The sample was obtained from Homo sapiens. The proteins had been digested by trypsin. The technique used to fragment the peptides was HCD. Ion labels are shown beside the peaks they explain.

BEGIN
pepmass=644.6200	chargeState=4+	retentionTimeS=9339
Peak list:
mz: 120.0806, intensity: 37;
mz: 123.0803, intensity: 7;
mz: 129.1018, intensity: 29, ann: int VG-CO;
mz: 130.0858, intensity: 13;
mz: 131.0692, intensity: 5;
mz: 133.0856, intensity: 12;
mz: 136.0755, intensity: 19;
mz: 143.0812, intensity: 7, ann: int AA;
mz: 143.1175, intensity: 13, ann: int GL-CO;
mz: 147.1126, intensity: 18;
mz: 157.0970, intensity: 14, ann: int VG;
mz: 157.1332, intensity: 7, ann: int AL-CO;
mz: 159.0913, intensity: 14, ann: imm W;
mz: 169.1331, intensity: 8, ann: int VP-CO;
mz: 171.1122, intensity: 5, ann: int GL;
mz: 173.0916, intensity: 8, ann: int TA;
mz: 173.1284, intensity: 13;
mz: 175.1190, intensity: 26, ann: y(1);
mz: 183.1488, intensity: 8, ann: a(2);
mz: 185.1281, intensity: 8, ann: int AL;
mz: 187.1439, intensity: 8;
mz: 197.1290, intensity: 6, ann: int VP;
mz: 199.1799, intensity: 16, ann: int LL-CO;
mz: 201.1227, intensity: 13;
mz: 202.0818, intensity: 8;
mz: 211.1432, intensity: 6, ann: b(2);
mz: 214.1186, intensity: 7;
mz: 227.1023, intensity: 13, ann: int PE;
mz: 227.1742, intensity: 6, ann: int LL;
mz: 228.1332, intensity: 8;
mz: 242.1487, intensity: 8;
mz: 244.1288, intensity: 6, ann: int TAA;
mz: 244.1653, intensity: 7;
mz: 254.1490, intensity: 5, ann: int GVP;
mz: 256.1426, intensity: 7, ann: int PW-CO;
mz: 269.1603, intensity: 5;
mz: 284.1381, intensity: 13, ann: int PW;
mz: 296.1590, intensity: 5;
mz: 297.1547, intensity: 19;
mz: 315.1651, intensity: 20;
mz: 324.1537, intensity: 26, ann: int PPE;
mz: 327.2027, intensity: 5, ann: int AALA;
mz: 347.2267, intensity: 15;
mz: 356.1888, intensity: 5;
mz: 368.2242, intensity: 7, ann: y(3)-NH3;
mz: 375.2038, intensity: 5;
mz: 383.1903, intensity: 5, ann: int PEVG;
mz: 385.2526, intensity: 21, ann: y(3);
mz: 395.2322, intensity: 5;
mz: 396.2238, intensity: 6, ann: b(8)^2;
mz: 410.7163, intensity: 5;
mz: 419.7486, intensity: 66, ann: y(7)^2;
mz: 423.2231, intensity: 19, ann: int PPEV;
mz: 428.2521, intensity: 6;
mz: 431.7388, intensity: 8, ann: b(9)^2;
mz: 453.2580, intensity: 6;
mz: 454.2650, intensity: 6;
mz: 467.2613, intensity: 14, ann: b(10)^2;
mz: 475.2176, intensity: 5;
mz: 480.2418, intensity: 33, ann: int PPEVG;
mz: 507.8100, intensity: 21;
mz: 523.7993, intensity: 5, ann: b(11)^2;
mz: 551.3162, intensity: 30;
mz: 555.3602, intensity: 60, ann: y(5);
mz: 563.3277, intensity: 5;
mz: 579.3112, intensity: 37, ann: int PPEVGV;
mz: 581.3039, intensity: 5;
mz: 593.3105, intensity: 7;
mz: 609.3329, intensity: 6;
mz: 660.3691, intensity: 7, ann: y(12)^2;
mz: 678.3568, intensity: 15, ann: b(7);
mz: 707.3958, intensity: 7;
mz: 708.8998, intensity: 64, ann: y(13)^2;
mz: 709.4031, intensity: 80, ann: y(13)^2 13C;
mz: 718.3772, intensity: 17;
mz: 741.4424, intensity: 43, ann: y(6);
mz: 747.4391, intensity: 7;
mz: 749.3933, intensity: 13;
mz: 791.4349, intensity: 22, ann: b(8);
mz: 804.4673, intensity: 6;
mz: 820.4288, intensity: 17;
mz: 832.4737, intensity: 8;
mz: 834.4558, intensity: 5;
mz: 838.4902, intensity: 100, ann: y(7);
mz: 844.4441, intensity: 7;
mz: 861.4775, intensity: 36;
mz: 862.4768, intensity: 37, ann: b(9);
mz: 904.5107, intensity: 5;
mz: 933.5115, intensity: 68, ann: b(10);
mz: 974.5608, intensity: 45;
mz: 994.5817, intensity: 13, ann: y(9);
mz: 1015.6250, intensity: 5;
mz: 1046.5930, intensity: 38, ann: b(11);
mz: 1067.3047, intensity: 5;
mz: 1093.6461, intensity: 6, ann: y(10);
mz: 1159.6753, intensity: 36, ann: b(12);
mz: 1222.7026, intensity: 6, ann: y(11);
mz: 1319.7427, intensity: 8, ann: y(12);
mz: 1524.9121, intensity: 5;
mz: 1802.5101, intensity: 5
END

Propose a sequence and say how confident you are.
LPHSTAALAALLPPEVGVPWGLPLR - almost certain, 99%